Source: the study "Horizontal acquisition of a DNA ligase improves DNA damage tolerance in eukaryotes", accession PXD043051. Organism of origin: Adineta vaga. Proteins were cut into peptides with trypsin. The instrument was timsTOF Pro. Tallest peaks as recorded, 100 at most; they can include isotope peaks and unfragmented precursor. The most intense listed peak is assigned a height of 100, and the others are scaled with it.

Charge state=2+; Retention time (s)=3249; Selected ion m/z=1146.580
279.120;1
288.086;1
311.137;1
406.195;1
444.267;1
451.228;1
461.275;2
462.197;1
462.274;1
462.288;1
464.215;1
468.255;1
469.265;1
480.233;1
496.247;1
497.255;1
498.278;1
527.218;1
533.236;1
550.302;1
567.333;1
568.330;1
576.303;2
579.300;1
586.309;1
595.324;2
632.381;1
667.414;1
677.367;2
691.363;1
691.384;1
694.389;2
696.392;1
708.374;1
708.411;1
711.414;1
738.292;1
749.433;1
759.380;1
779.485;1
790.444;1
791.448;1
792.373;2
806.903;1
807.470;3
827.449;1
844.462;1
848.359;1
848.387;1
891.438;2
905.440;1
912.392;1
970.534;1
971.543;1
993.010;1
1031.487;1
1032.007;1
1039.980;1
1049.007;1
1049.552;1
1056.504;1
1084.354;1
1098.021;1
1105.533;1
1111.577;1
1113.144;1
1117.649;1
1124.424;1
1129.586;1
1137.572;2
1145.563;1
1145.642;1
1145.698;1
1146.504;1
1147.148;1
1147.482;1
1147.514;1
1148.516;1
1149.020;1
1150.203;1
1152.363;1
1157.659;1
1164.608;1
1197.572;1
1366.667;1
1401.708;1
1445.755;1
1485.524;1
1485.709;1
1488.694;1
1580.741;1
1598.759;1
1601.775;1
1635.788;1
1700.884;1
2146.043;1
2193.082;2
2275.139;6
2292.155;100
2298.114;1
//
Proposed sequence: VPNNGLVIYC[+57.0215]GTIVTDDGKEK
Posterior probability: 0.90
Chemical formula: C99H162N26O34S | Theoretical neutral mass: 2291.1467 Da | Matched intensity: 77% | Cleavages seen: 10 of 20 | Stretches of unproven order: P2-L6, C10-I13, T15-D16, G18-E20
Marked peaks: 461.275 is y4, 462.274 is y4 isotope, 576.303 is y5, 595.324 is b6, 677.367 is b7-NH3, 694.389 is b7, 790.444 is b8-NH3, 792.373 is y7, 807.470 is b8, 891.438 is y8, 970.534 is b9, 971.543 is b9 isotope, 1137.572 is parent-H2O++, 1401.708 is b13, 1580.741 is y14-H2O, 1598.759 is y14, 2146.043 is b20, 2193.082 is y20, 2292.155 is parent